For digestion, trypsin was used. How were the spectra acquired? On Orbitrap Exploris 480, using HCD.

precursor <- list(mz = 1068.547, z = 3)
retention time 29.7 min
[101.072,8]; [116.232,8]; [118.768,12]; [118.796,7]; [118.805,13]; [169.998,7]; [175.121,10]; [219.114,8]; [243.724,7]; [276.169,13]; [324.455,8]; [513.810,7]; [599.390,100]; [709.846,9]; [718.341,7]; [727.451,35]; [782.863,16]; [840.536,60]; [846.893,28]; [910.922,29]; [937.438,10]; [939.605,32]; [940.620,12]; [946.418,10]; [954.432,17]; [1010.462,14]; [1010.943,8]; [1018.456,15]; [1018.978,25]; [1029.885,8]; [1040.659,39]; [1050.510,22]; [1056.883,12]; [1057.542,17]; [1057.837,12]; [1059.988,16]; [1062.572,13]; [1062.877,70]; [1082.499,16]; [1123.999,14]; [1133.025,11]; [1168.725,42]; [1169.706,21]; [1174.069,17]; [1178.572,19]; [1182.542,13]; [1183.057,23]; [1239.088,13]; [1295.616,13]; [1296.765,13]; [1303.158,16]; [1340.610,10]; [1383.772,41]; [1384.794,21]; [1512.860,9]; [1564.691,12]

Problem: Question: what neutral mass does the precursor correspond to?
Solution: The calculation (m/z − 1.00728) × 3 returns 3202.619 Da.

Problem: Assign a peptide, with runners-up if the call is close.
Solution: YMEDRNKLQQEEQQSQQTVLQPLLTR 0.99

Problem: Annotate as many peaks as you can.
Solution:
  175.121 y1
  276.169 y2
  599.390 y5
  727.451 y6
  840.536 y7
  939.605 y8
  1040.659 y9
  1168.725 y10
  1296.765 y11
  937.438 b7
  1050.510 b8
  1178.572 b9
  718.341 b11²⁺
  1564.691 b12
  782.863 b12²⁺
  846.893 b13²⁺
  910.922 b14²⁺
  954.432 b15²⁺
  1018.456 b16²⁺
  1082.499 b17²⁺
  1133.025 b18²⁺
  1182.542 b19²⁺
  1239.088 b20²⁺
  1123.999 b18-H2O²⁺
  1062.877 precursor-NH3³⁺
  101.072 imm Q

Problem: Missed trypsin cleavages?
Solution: Missed sites: 2, after R5 and K7.